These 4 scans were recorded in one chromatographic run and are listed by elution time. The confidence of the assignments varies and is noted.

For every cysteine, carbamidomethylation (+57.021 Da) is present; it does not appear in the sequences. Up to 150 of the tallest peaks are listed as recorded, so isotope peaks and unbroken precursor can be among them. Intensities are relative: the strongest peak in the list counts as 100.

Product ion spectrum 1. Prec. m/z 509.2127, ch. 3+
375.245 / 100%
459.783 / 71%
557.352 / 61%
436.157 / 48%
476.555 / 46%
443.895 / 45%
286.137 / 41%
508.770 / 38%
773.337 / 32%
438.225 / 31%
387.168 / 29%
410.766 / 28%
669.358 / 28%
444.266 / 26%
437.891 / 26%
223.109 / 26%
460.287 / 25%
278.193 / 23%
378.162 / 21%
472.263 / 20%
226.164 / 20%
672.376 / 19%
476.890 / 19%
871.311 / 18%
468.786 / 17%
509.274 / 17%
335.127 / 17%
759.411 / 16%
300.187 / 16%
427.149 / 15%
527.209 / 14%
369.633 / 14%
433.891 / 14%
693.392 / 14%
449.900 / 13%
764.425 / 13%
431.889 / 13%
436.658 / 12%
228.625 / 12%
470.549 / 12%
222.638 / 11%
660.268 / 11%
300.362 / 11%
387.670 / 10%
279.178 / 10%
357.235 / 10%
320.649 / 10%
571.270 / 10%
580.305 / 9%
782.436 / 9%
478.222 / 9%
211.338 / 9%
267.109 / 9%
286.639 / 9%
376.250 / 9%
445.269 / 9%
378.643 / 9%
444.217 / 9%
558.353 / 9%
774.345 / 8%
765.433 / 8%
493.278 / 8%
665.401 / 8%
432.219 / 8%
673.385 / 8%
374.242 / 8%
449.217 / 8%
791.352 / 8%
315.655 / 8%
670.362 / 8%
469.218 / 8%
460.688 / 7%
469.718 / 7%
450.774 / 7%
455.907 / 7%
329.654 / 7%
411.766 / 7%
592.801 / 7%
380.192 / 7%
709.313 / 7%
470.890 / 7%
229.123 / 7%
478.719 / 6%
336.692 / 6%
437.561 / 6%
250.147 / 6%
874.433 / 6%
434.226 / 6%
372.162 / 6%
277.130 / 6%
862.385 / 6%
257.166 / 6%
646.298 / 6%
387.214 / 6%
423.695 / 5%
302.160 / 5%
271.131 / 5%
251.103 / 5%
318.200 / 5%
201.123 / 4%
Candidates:
- HR(+6)SS(ph)DSDLS(ph)PPR(+6), probability 0.65
- HR(+6)S(ph)SDSDLS(ph)PPR(+6), probability 0.35
Neutral mass: 1524.616 Da
Peak assignments under the best match: 375.245 is y_3, 557.352 is y_5-H3PO4, 436.157 is b_7++, 476.555 is precursor-H3PO4+++, 286.137 is b_5-H3PO4++, 387.168 is b_7-H3PO4++, 444.266 is y_4-H3PO4, 278.193 is y_2, 672.376 is y_6-H3PO4, 476.890 is precursor-H3PO4+++ M+1, 871.311 is b_7, 335.127 is b_5++, 759.411 is y_7-H3PO4, 300.187 is b_2, 427.149 is b_7-H2O++, 527.209 is b_9-H3PO4++, 436.658 is b_7++ M+1, 228.625 is b_4-H3PO4++, 222.638 is y_4-H3PO4++, 387.670 is b_7-H3PO4++ M+1, 279.178 is y_5-H3PO4++, 357.235 is y_3-H2O, 571.270 is b_5-H3PO4, 286.639 is b_5-H3PO4++ M+1, 376.250 is y_3 M+1, 445.269 is y_4-H3PO4 M+1, 378.643 is b_6++, 558.353 is y_5-H3PO4 M+1, 673.385 is y_6-H3PO4 M+1, 329.654 is b_6-H3PO4++, 336.692 is y_6-H3PO4++, 874.433 is y_8-H3PO4

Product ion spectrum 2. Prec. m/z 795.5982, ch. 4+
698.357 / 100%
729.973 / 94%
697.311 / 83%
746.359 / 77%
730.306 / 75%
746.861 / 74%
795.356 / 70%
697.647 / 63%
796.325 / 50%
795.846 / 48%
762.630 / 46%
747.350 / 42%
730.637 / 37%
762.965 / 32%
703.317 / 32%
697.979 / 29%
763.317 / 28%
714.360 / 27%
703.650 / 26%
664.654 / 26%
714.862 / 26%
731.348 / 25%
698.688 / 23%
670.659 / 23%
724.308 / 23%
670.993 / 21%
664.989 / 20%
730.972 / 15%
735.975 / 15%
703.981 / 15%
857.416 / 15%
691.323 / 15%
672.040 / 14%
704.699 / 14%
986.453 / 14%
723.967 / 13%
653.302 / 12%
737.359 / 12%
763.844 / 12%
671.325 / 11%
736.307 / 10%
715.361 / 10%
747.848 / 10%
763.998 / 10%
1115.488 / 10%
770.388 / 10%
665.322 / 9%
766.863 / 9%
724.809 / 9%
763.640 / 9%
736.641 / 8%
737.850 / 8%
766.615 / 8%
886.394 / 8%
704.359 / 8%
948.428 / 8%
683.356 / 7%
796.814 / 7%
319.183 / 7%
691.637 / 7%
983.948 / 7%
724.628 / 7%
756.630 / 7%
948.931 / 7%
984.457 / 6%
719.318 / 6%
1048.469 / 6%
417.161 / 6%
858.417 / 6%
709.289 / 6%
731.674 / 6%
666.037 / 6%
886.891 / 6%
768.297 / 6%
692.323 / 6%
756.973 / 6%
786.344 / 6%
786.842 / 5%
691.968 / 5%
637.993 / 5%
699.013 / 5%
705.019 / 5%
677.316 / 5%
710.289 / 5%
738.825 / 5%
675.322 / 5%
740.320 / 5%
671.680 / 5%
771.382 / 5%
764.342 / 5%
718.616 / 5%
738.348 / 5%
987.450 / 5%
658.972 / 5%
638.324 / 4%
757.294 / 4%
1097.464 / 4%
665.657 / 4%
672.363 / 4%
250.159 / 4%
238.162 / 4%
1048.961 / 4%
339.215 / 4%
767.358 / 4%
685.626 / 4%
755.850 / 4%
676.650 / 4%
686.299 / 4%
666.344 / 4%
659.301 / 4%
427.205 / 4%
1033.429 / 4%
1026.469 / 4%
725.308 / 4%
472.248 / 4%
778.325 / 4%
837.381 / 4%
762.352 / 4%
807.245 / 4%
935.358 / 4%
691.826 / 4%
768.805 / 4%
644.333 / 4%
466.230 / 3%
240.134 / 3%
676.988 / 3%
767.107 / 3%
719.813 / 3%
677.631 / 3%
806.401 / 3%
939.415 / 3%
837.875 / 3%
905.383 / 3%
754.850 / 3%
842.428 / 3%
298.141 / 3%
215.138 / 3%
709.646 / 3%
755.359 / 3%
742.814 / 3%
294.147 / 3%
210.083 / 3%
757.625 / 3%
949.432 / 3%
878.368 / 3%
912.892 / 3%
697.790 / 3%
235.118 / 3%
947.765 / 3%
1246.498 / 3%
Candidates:
- GSLT(ph)PHPAACDK(+4)DGQTDSAAEESSSQETSK(+4), probability 0.45
- GSLTPHPAACDK(+4)DGQTDS(ph)AAEESSSQETSK(+4), probability 0.25
- GSLTPHPAACDK(+4)DGQT(ph)DSAAEESSSQETSK(+4), probability 0.15
- GS(ph)LTPHPAACDK(+4)DGQTDSAAEESSSQETSK(+4), probability 0.05
Neutral mass: 3178.364 Da
Peak assignments under the best match: 703.317 is y_20+++, 703.650 is y_20+++ M+1, 703.981 is y_20+++ M+2, 857.416 is y_8, 986.453 is y_9, 1115.488 is y_10, 770.388 is y_7, 948.428 is b_19-H3PO4++, 683.356 is y_6, 983.948 is b_20-H3PO4++, 948.931 is b_19-H3PO4++ M+1, 984.457 is b_20-H3PO4++ M+1, 1048.469 is b_21-H3PO4++, 858.417 is y_8 M+1, 709.289 is b_13-NH3++, 987.450 is y_9 M+1, 1097.464 is b_21++, 339.215 is y_3, 240.134 is b_3-H2O, 949.432 is b_19-H3PO4++ M+2, 912.892 is b_18-H3PO4++

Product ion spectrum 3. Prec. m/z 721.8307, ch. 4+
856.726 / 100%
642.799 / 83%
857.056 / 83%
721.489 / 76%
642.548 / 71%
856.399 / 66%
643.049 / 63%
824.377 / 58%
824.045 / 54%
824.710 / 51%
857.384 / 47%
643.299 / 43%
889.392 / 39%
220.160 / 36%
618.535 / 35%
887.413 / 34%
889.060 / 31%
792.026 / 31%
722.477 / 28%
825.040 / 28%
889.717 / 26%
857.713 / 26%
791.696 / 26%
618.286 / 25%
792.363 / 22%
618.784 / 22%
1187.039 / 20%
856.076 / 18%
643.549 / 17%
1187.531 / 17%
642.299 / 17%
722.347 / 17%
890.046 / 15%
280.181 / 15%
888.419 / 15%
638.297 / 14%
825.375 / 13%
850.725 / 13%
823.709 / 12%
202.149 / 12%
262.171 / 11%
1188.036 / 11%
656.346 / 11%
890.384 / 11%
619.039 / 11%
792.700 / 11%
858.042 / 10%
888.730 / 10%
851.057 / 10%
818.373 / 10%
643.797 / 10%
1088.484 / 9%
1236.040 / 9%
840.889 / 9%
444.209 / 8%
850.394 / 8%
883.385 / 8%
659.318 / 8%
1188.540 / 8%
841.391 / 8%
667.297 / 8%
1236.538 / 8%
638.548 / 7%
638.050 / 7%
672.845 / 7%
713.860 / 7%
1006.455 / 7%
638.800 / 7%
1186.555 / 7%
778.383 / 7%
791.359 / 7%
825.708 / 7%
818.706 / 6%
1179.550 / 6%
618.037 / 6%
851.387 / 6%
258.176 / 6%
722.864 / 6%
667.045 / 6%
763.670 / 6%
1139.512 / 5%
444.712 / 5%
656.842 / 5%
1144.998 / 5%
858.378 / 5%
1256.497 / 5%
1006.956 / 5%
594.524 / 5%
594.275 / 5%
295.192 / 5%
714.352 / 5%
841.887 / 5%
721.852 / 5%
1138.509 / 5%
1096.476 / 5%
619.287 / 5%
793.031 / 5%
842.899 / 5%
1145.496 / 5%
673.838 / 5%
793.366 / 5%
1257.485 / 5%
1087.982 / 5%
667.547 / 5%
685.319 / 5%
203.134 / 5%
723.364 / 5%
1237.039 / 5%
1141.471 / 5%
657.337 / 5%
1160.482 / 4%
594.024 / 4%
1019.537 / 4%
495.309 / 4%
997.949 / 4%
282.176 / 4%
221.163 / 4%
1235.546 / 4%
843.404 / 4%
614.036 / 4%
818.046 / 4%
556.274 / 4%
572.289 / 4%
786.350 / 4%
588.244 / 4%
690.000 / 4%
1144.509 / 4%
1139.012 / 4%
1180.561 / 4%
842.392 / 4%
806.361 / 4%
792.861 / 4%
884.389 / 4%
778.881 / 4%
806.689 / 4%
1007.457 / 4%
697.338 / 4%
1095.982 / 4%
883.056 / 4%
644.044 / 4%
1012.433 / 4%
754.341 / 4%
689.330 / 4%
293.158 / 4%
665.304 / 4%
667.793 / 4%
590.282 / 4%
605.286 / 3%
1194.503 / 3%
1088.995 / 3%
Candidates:
- SK(+4)PPPTYES(ph)EEEDK(+4)CK(+4)PMSYEEK(+4), probability 0.95
Calculated monoisotopic mass: 2883.2923 Da
Bonds covered: 12 of 22
Neutral mass: 2883.294 Da
Peak assignments: 889.392 is y_21+++ M+1, 220.160 is b_2, 887.413 is y_7, 889.060 is y_21+++, 1187.039 is y_19-H3PO4++, 1187.531 is y_19-H3PO4++ M+1, 642.299 is y_5-NH3, 280.181 is y_2, 888.419 is y_7 M+1, 202.149 is b_2-H2O, 262.171 is y_2-H2O, 1188.036 is y_19-H3PO4++ M+2, 656.346 is y_10++, 1088.484 is y_17-H3PO4++ M+1, 1236.040 is y_19++, 444.209 is y_7++, 659.318 is y_5, 1188.540 is y_19-H3PO4++ M+3, 667.297 is y_21++++ M+1, 1236.538 is y_19++ M+1, 713.860 is y_11++, 1006.455 is y_16-H3PO4++, 778.383 is y_12++, 1179.550 is y_9, 667.045 is y_21++++, 1139.512 is y_18-H3PO4++ M+2, 444.712 is y_7++ M+1, 656.842 is y_10++ M+1, 1006.956 is y_16-H3PO4++ M+1, 1138.509 is y_18-H3PO4++, 1087.982 is y_17-H3PO4++, 667.547 is y_21++++ M+2, 685.319 is internal PPPTYE, 203.134 is b_2-NH3, 1237.039 is y_19++ M+2, 1019.537 is y_8, 221.163 is b_2 M+1, 1235.546 is y_20-H3PO4++, 556.274 is internal PPPTY, 572.289 is y_4, 1139.012 is y_18-H3PO4++ M+1, 1180.561 is y_9 M+1, 778.881 is y_12++ M+1, 1007.457 is y_16-H3PO4++ M+2, 697.338 is precursor-H3PO4++++, 667.793 is y_21++++ M+3, 590.282 is y_9++, 605.286 is y_14+++

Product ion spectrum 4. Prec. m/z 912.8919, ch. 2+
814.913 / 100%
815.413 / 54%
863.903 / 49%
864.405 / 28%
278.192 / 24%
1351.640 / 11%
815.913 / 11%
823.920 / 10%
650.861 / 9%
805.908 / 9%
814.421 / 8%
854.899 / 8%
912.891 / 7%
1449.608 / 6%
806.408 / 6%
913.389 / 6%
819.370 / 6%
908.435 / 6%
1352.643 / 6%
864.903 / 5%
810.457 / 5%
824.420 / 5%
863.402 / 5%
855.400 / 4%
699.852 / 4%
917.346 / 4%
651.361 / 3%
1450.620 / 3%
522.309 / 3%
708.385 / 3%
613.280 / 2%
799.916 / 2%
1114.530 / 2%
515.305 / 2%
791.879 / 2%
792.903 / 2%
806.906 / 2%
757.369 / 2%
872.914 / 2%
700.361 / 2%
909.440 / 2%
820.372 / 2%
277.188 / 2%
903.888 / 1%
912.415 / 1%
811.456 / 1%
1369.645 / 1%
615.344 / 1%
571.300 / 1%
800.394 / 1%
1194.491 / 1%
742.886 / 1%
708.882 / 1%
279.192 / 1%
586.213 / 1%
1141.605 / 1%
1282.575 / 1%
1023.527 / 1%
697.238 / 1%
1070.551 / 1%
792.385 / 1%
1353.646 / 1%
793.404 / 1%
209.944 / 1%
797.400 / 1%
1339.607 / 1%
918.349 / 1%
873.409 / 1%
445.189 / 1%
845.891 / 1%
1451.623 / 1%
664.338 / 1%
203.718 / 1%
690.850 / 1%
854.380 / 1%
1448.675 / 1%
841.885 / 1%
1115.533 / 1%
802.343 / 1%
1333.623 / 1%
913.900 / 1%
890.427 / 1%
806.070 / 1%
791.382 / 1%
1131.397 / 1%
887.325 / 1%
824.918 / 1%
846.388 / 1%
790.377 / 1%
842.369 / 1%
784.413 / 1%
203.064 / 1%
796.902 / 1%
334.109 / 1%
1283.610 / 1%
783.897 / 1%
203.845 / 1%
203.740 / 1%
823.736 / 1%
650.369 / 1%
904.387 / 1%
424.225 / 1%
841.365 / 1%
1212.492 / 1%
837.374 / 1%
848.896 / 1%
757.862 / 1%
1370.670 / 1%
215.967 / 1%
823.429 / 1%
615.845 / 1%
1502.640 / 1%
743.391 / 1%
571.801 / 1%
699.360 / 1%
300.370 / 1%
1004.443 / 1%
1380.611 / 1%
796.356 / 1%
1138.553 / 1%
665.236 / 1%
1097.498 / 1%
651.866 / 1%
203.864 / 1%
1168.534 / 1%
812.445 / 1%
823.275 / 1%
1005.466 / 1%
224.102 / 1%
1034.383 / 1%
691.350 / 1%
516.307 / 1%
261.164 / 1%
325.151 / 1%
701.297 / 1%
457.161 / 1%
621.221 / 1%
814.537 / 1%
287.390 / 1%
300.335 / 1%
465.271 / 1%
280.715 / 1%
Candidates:
- SGS(ph)DAGEAR(+6)PPTPAS(ph)PR(+6), probability 0.85
- S(ph)GSDAGEAR(+6)PPTPAS(ph)PR(+6), probability 0.15
Calculated monoisotopic mass: 1823.7643 Da
Bonds covered: 9 of 16
Neutral mass: 1823.769 Da
Peak assignments under the best match: 863.903 is precursor-H3PO4++, 864.405 is precursor-H3PO4++ M+1, 278.192 is y_2, 650.861 is y_13-H3PO4++, 912.891 is precursor++, 1449.608 is b_15-H3PO4, 913.389 is precursor++ M+1, 819.370 is b_9-H3PO4, 908.435 is y_8, 864.903 is precursor-H3PO4++ M+2, 810.457 is y_8-H3PO4, 699.852 is y_13++, 917.346 is b_9, 651.361 is y_13-H3PO4++ M+1, 1450.620 is b_15-H3PO4 M+1, 522.309 is y_10-H3PO4++, 613.280 is y_5, 1114.530 is b_12-H3PO4, 515.305 is y_5-H3PO4, 791.879 is y_15-H3PO4++, 757.369 is y_14++, 909.440 is y_8 M+1, 820.372 is b_9-H3PO4 M+1, 903.888 is precursor-H2O++, 811.456 is y_8-H3PO4 M+1, 615.344 is y_12-H3PO4++, 571.300 is y_10++, 1194.491 is b_12-H2O, 586.213 is b_7-H3PO4, 1070.551 is y_9, 792.385 is y_15-H3PO4++ M+1, 918.349 is b_9 M+1, 445.189 is y_3, 1451.623 is b_15-H3PO4 M+2, 664.338 is y_12++, 690.850 is y_13-H2O++, 1115.533 is b_12-H3PO4 M+1, 890.427 is y_8-H2O, 904.387 is precursor-H2O++ M+1, 1212.492 is b_12, 615.845 is y_12-H3PO4++ M+1, 571.801 is y_10++ M+1, 651.866 is y_13-H3PO4++ M+2, 691.350 is y_13-H2O++ M+1, 516.307 is y_5-H3PO4 M+1, 261.164 is y_2-NH3

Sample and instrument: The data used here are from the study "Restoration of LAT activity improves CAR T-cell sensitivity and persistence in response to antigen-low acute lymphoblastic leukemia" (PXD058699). The sample under study is from Homo sapiens. Conditions of this sample: strain: Jurkat (CD22BBz CAR clone) co-incubated with NALM6; material: cells; time: 15 min co-incubation; extract: phosphopeptides (TiO2 and Fe-NTA enrichment); fraction: high pH fraction 6. Proteins were digested with trypsin. Fragmentation was carried out by HCD, with Q Exactive HF-X as the instrument.